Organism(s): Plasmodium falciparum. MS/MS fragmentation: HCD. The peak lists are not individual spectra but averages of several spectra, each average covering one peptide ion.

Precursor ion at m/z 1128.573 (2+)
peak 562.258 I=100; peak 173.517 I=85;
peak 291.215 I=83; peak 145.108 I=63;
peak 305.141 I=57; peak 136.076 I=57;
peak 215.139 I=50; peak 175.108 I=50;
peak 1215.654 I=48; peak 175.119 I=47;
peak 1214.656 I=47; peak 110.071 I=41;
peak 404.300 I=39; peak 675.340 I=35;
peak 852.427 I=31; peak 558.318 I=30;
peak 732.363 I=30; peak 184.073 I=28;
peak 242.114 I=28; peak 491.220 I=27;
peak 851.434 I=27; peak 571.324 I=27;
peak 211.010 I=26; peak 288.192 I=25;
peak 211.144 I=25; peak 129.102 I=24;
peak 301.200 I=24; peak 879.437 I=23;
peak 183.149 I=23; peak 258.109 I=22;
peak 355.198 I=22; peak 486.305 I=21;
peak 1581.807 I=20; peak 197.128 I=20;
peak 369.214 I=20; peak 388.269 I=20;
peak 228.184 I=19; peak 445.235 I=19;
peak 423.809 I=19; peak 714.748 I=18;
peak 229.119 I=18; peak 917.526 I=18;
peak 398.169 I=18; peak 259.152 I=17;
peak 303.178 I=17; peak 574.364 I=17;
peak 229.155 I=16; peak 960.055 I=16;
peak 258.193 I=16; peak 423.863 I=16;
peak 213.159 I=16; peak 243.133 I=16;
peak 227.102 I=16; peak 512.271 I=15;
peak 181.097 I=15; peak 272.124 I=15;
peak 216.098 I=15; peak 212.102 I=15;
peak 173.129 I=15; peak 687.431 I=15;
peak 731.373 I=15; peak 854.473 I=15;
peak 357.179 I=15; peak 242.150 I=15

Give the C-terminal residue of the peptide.
It is arginine (R).

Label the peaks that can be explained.
y1 175.119
y2 303.178
y7 917.526
y10 1214.656
y13 1581.807
b1 305.141
b2 491.220
b3 562.258
b4 675.340
b5 732.363
b6 879.437
a6 851.434
int ALG 242.150
int PAEIT 512.271
immonium Y 136.076
cleaved tag 145.108
y10 isotope 1215.654

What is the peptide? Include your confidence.
[+144.1021]-C[+57.0215]WALGFYPAEITLTWQR, probability 99%

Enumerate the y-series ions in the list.
y1, y2, y7, y10 and y13.